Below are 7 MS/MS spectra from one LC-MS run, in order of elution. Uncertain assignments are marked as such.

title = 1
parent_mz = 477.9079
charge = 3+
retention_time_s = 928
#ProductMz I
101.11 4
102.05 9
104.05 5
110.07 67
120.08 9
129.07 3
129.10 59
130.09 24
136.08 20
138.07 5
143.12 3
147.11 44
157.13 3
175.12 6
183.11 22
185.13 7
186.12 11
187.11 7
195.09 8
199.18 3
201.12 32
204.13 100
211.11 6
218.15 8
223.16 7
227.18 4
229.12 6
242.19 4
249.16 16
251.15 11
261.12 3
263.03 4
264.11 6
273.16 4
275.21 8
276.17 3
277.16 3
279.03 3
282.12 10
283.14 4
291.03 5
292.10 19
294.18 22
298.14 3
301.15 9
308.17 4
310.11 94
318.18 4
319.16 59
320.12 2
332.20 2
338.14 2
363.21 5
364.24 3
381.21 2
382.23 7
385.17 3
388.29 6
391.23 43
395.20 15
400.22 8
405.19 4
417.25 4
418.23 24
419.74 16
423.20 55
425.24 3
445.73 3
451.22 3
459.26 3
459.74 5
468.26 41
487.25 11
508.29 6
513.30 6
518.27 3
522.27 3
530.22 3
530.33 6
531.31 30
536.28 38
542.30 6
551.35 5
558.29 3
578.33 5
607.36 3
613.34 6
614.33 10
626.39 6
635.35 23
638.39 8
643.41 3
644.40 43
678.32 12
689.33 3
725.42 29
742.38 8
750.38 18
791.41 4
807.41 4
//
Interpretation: RLTGNAEMAPGDAK with an M+1 precursor
Chance of being right: 85%
Alternatives: none close
Share of listed intensity explained: 17%
Ions assigned:
| m/z | ion |
|---|---|
| 101.11 | immonium K |
| 102.05 | immonium E |
| 104.05 | immonium M |
| 129.10 | y1-H2O |
| 130.09 | y1-NH3 |
| 147.11 | y1 |
| 186.12 | b3++ |
| 201.12 | y2-NH3 |
| 218.15 | y2 |
| 487.25 | y5 |
| 542.30 | b5 |
| 558.29 | y6 |
| 613.34 | b6 |
| 689.33 | y7 |
| 742.38 | b7 |

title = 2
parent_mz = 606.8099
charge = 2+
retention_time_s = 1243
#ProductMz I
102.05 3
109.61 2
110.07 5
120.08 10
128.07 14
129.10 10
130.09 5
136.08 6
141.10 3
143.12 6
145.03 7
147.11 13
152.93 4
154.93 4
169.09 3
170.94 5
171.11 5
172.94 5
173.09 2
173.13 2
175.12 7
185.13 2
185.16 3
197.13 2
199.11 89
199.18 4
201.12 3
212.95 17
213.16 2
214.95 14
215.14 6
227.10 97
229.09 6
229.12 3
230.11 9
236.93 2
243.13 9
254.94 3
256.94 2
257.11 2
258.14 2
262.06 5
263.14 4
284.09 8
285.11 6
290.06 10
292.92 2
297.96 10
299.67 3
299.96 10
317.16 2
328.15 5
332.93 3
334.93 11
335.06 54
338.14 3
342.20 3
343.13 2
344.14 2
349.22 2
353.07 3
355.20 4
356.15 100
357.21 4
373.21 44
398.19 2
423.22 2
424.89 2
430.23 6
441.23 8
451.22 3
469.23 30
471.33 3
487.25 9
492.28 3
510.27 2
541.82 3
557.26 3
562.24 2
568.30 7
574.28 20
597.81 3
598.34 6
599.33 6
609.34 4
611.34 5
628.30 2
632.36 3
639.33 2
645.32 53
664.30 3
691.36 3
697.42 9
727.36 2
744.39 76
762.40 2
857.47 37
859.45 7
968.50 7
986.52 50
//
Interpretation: (+26.02)-AEEIVASNPEK
Chance of being right: 80%
Alternatives: none close
Ions assigned:
| m/z | ion |
|---|---|
| 102.05 | immonium E |
| 129.10 | y1-H2O |
| 130.09 | y1-NH3 |
| 143.12 | int VA-CO |
| 147.11 | y1 |
| 171.11 | int VA |
| 185.16 | int IV-CO |
| 199.11 | a2 |
| 213.16 | int IV |
| 215.14 | int EI-CO |
| 227.10 | b2 |
| 243.13 | int EI |
| 258.14 | y2-H2O |
| 328.15 | a3 |
| 338.14 | b3-H2O |
| 342.20 | int EIV |
| 355.20 | y3-H2O |
| 356.15 | b3 |
| 373.21 | y3 |
| 441.23 | a4 |
| 451.22 | b4-H2O |
| 469.23 | b4 |
| 487.25 | y4 |
| 557.26 | y5-NH3 |
| 568.30 | b5 |
| 574.28 | y5 |
| 597.81 | precursor-H2O++ |
| 611.34 | a6 |
| 628.30 | y6-NH3 |
| 639.33 | b6 |
| 645.32 | y6 |
| 727.36 | y7-NH3 |
| 744.39 | y7 |
| 857.47 | y8 |
| 968.50 | y9-H2O |
| 986.52 | y9 |

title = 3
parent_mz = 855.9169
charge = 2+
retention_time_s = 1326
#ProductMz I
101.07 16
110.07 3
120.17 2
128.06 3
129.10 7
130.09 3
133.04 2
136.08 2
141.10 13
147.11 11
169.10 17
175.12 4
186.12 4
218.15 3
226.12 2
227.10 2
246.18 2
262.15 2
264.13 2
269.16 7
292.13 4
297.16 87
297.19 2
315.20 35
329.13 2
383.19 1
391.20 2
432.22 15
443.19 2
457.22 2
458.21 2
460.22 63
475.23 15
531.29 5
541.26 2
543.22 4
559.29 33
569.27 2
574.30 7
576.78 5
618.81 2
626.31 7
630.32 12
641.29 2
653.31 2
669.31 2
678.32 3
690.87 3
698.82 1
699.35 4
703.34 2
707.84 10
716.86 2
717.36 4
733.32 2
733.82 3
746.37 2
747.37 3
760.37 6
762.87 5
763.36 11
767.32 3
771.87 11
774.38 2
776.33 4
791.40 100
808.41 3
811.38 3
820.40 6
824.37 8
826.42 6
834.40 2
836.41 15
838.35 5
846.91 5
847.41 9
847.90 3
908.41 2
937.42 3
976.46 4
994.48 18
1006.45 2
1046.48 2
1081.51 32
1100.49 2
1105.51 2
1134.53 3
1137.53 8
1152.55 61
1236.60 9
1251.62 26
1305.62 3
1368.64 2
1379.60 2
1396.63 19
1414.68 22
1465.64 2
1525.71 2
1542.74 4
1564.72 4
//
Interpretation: (+26.02)-AAQYVASHPGEVC(+57.02)PAK
Chance of being right: 55%
Alternatives: none close
Ions assigned:
| m/z | ion |
|---|---|
| 101.07 | immonium Q |
| 110.07 | immonium H |
| 129.10 | y1-H2O |
| 130.09 | y1-NH3 |
| 133.04 | immonium C(cam) |
| 136.08 | immonium Y |
| 141.10 | a2 |
| 147.11 | y1 |
| 169.10 | b2 |
| 218.15 | y2 |
| 264.13 | int QY-CO |
| 269.16 | a3 |
| 292.13 | int QY |
| 297.16 | b3 |
| 297.19 | y3-H2O |
| 315.20 | y3 |
| 329.13 | int C(+57.02)PA |
| 383.19 | int PGEV |
| 391.20 | int QYV |
| 432.22 | a4 |
| 443.19 | b4-NH3 |
| 457.22 | y4-H2O |
| 458.21 | y4-NH3 |
| 460.22 | b4 |
| 475.23 | y4 |
| 531.29 | a5 |
| 541.26 | y10++ |
| 543.22 | int PGEVC(+57.02) |
| 559.29 | b5 |
| 569.27 | b11++ |
| 574.30 | y5 |
| 576.78 | y11++ |
| 618.81 | b12++ |
| 626.31 | y12++ |
| 630.32 | b6 |
| 698.82 | b13++ |
| 699.35 | b7-H2O |
| 703.34 | y6 |
| 707.84 | y13++ |
| 717.36 | b7 |
| 760.37 | y7 |
| 762.87 | y14-H2O++ |
| 763.36 | y14-NH3++ |
| 771.87 | y14++ |
| 836.41 | b8-H2O |
| 846.91 | precursor-H2O++ |
| 847.41 | precursor-NH3++ |
| 976.46 | y9-H2O |
| 994.48 | y9 |
| 1081.51 | y10 |
| 1134.53 | y11-H2O |
| 1137.53 | b11 |
| 1152.55 | y11 |
| 1236.60 | b12 |
| 1251.62 | y12 |
| 1368.64 | a13 |
| 1379.60 | b13-NH3 |
| 1396.63 | b13 |
| 1414.68 | y13 |
| 1525.71 | y14-NH3 |
| 1542.74 | y14 |
| 1564.72 | b15 |

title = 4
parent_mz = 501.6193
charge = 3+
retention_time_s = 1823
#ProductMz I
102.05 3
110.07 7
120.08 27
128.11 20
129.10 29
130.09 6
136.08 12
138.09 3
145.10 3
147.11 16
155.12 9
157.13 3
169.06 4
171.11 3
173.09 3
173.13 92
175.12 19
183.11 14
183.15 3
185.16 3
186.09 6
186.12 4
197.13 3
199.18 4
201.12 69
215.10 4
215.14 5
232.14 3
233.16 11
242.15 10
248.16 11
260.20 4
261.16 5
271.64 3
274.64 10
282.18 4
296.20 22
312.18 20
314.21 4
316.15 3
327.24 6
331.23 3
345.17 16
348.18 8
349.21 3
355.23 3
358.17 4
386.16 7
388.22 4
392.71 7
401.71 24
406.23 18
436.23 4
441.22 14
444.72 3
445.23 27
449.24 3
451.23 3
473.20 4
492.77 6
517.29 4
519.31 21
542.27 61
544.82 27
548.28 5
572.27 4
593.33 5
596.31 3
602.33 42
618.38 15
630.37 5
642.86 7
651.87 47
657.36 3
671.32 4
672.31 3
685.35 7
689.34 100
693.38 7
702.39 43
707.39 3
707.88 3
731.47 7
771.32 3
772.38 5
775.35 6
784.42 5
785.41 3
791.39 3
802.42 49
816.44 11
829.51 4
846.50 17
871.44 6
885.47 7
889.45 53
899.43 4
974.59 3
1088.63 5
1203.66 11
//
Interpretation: VTVN(+0.98)GGKDIVLGTTK
Chance of being right: 99%
Alternatives: none close
Share of listed intensity explained: 44%
Ions assigned:
| m/z | ion |
|---|---|
| 129.10 | y1-H2O |
| 130.09 | y1-NH3 |
| 147.11 | y1 |
| 171.11 | int LG |
| 173.13 | a2 |
| 183.11 | b2-H2O |
| 186.12 | int GK |
| 201.12 | b2 |
| 215.10 | int VN(+0.98) |
| 248.16 | y2 |
| 282.18 | b3-H2O |
| 316.15 | int TVN(+0.98) |
| 349.21 | y3 |
| 358.17 | int N(+0.98)GGK |
| 388.22 | y4-H2O |
| 406.23 | y4 |
| 519.31 | y5 |
| 544.82 | y11++ |
| 593.33 | y12-H2O++ |
| 602.33 | y12++ |
| 618.38 | y6 |
| 642.86 | y13-H2O++ |
| 651.87 | y13++ |
| 657.36 | b7 |
| 693.38 | y14-H2O++ |
| 702.39 | y14++ |
| 731.47 | y7 |
| 772.38 | b8 |
| 846.50 | y8 |
| 885.47 | b9 |
| 974.59 | y9 |
| 1088.63 | y11 |
| 1203.66 | y12 |

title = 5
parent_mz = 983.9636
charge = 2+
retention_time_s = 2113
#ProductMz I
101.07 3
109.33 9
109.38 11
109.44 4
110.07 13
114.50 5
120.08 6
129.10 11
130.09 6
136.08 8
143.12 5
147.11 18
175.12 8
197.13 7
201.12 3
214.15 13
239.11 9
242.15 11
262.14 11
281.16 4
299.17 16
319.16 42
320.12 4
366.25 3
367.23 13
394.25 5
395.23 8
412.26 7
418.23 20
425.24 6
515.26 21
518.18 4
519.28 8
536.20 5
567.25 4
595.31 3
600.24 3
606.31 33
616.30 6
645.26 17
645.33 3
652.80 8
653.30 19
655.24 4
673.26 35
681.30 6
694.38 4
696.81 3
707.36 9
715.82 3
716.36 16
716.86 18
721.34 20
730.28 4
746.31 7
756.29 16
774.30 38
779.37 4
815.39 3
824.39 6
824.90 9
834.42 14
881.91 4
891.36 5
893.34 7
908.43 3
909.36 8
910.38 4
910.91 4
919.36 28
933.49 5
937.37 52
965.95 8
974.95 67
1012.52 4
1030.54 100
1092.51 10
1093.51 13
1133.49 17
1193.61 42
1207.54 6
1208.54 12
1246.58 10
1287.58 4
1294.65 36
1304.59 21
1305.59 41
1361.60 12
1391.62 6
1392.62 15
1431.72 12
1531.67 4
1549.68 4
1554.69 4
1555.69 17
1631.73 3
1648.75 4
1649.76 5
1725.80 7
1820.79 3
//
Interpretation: FGDSEHTYPVIDSTVGDK
Chance of being right: 90%
Alternatives: none close
Share of listed intensity explained: 68%
Ions assigned:
| m/z | ion |
|---|---|
| 110.07 | immonium H |
| 120.08 | immonium F |
| 129.10 | y1-H2O |
| 130.09 | y1-NH3 |
| 136.08 | immonium Y |
| 147.11 | y1 |
| 197.13 | int PV |
| 201.12 | int TV |
| 239.11 | int HT |
| 262.14 | y2 |
| 319.16 | y3 |
| 320.12 | b3 |
| 418.23 | y4 |
| 425.24 | int PVID |
| 518.18 | b5-H2O |
| 519.28 | y5 |
| 536.20 | b5 |
| 567.25 | b10++ |
| 606.31 | y6 |
| 645.26 | a6 |
| 655.24 | b6-H2O |
| 673.26 | b6 |
| 681.30 | b12++ |
| 707.36 | y13-H2O++ |
| 715.82 | b13-H2O++ |
| 716.36 | y13++ |
| 716.86 | y13++ isotope |
| 721.34 | y7 |
| 746.31 | a7 |
| 756.29 | b7-H2O |
| 774.30 | b7 |
| 815.39 | y15-H2O++ |
| 824.39 | y15++ |
| 824.90 | y15++ isotope |
| 834.42 | y8 |
| 881.91 | y16++ |
| 919.36 | b8-H2O |
| 933.49 | y9 |
| 937.37 | b8 |
| 974.95 | precursor-H2O++ |
| 1012.52 | y10-H2O |
| 1030.54 | y10 |
| 1133.49 | b10 |
| 1193.61 | y11 |
| 1246.58 | b11 |
| 1294.65 | y12 |
| 1361.60 | b12 |
| 1431.72 | y13 |
| 1531.67 | b14-H2O |
| 1549.68 | b14 |
| 1648.75 | b15 |
| 1649.76 | b15 isotope |
| 1820.79 | b17 |

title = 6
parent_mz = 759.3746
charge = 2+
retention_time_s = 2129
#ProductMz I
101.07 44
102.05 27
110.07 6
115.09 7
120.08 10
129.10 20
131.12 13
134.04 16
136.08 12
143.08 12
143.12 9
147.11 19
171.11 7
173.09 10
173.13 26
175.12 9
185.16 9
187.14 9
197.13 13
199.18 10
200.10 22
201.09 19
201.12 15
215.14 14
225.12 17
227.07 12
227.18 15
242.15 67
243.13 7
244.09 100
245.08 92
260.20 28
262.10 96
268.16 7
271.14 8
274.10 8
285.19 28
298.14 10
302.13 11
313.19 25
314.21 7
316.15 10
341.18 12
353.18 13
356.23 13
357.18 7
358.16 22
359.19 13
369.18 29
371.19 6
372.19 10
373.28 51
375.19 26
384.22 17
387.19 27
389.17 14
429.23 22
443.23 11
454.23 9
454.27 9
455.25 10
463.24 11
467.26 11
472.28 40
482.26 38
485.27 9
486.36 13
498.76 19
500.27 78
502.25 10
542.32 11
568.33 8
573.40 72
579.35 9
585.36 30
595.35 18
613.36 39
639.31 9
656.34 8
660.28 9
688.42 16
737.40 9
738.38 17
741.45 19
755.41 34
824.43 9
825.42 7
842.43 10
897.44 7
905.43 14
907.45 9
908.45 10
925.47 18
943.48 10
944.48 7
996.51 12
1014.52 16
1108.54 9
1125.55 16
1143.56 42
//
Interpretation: AAGLATGNVSTAELQD
Chance of being right: 99%
Alternatives: none close
Share of listed intensity explained: 47%
Ions assigned:
| m/z | ion |
|---|---|
| 101.07 | immonium Q |
| 102.05 | immonium E |
| 115.09 | a2 |
| 134.04 | y1 |
| 143.08 | b2 |
| 200.10 | b3 |
| 242.15 | int AGL |
| 244.09 | y2-H2O |
| 245.08 | y2-NH3 |
| 262.10 | y2 |
| 271.14 | int GNV |
| 285.19 | a4 |
| 302.13 | int TAE |
| 313.19 | b4 |
| 353.18 | int ELQ-H2O |
| 356.23 | a5 |
| 357.18 | y3-H2O |
| 358.16 | y3-NH3 |
| 359.19 | int VSTA |
| 371.19 | int ELQ |
| 372.19 | int TGNV |
| 375.19 | y3 |
| 384.22 | b5 |
| 389.17 | int STAE |
| 467.26 | b6-H2O |
| 485.27 | b6 |
| 639.31 | b8-NH3 |
| 656.34 | b8 |
| 737.40 | b9-H2O |
| 738.38 | b9-NH3 |
| 755.41 | b9 |
| 824.43 | b10-H2O |
| 842.43 | b10 |
| 925.47 | b11-H2O |
| 943.48 | b11 |
| 996.51 | b12-H2O |
| 1014.52 | b12 |
| 1125.55 | b13-H2O |
| 1143.56 | b13 |

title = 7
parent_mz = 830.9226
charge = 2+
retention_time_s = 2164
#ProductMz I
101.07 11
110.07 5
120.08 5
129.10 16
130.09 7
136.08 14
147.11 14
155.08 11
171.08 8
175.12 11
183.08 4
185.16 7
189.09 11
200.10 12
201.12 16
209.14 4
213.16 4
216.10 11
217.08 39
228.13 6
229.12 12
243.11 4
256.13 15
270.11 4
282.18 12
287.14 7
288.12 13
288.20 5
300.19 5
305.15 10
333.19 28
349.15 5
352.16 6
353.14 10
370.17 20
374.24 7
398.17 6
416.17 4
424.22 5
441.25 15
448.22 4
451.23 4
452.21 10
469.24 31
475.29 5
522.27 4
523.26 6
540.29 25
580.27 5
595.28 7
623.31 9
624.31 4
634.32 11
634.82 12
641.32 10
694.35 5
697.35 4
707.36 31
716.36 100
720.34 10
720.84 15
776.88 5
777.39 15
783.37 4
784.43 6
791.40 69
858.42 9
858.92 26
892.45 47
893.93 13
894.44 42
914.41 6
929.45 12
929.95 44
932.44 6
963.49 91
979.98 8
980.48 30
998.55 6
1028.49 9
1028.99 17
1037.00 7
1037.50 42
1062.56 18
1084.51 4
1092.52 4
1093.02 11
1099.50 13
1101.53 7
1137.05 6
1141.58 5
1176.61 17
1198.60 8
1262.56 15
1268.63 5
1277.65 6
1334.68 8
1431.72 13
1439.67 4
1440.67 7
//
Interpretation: VEPGTNVATPVFDGTR with an M+1 precursor
Chance of being right: 99%
Alternatives: none close
Share of listed intensity explained: 41%
Ions assigned:
| m/z | ion |
|---|---|
| 120.08 | immonium F |
| 175.12 | y1 |
| 201.12 | a2 |
| 229.12 | b2 |
| 256.13 | int PGT |
| 333.19 | y3 |
| 370.17 | int PGTN |
| 448.22 | y4 |
| 469.24 | int PGTNV |
| 580.27 | b6-H2O |
| 595.28 | y5 |
| 694.35 | y6 |
| 697.35 | b7 |
| 707.36 | y14-H2O++ |
| 716.36 | y14++ |
| 791.40 | y7 |
| 892.45 | y8 |
| 963.49 | y9 |
| 1062.56 | y10 |
| 1176.61 | y11 |
| 1277.65 | y12 |
| 1334.68 | y13 |
| 1431.72 | y14 |

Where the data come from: The peptides come from proteins digested with trypsin. Run on Orbitrap Exploris 480, fragmented with HCD.